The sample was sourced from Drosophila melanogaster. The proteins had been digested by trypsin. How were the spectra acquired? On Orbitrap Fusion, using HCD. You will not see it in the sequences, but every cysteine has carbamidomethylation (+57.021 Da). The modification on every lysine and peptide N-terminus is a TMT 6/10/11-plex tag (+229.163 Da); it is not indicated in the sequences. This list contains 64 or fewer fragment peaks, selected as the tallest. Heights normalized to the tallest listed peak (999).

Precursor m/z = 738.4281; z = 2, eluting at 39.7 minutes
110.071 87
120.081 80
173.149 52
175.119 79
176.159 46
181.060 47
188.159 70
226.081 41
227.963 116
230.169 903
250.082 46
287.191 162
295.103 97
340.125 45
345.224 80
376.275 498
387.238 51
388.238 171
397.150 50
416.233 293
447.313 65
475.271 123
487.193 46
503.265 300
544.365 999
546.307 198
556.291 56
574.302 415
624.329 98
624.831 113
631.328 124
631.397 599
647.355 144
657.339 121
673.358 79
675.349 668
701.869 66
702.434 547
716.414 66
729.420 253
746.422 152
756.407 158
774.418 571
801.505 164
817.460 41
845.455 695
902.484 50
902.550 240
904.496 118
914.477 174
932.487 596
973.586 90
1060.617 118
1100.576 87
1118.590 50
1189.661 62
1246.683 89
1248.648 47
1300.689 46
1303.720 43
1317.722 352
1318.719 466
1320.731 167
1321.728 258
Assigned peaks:
ion	m/z
y1 +K	376.275
y2 +A	447.313
y3 +P	544.365
y4 +S	631.397
y5 +A	702.434
y6 +V	801.505
y7 +T	902.550
y8 +A	973.586
y9 +S	1060.617
y10 +E	1189.661
b1 +G	287.191
b2 +E	416.233
b3 +S	503.265
b4 +A	574.302
b5 +T	675.349
b6 +V	774.418
b7 +A	845.455
b8 +S	932.487
b10 +PA	1100.576
b4-H2O	556.291
b5-H2O	657.339
b6-H2O	756.407
b8-H2O	914.477
a2	388.238
a3	475.271
a4	546.307
a5	647.355
a6	746.422
a7	817.460
a8	904.496
precursor-H2O++	729.420
cleaved tag	230.169
Peptide call: GESATVASPAK (0.99)
Modifications: only the fixed ones
Precursor error: +1.3 ppm
Explained intensity: 76%
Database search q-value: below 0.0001
Protein match: histidine--tRNA ligase (HisRS, Q8IQX8)
Protein's organism: Drosophila melanogaster